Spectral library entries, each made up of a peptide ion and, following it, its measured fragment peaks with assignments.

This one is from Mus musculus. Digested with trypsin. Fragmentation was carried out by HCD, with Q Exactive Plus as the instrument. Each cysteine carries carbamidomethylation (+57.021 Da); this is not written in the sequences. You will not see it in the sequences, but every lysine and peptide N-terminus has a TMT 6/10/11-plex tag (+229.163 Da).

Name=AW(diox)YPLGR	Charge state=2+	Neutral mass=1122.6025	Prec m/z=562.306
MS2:
(100.050, 8); (110.071, 15);
(112.087, 16) imm(R-NH3); (115.086, 14);
(116.070, 14); (120.080, 23);
(136.075, 50) imm(Y); (146.059, 14);
(157.107, 8) y1-H2O; (158.092, 36) y1-NH3;
(159.091, 7) imm(W); (172.107, 15);
(174.054, 25); (175.086, 5);
(175.118, 99) y1; (183.148, 23) int PL-CO;
(188.159, 14); (191.081, 6);
(211.143, 18) int PL; (215.113, 18) y2-NH3;
(230.169, 100) whole tag; (232.139, 13) y2;
(246.143, 7); (248.180, 20);
(268.164, 11) int PLG; (273.211, 16) a1;
(285.190, 8); (287.190, 7);
(301.206, 20) b1; (318.232, 42);
(327.674, 7); (328.197, 6) y3-NH3;
(365.237, 7); (372.279, 6);
(376.273, 10); (377.237, 6);
(382.242, 15); (412.270, 8);
(425.248, 29) y4-NH3; (433.791, 7);
(442.274, 24) y4; (447.788, 9);
(471.309, 7); (491.280, 16) a2;
(519.274, 68) b2; (530.284, 27);
(534.309, 8); (543.367, 5);
(547.341, 6); (593.805, 6);
(605.336, 9) y5; (654.341, 41) a3;
(655.902, 8); (680.328, 5);
(682.336, 91) b3; (765.448, 5);
(779.388, 5) b4; (806.378, 50) y6-NH3;
(864.478, 8) a5; (892.472, 11) b5;
(894.443, 8); (949.464, 7);
(965.480, 17); (966.477, 47)
Probability correct: 0.90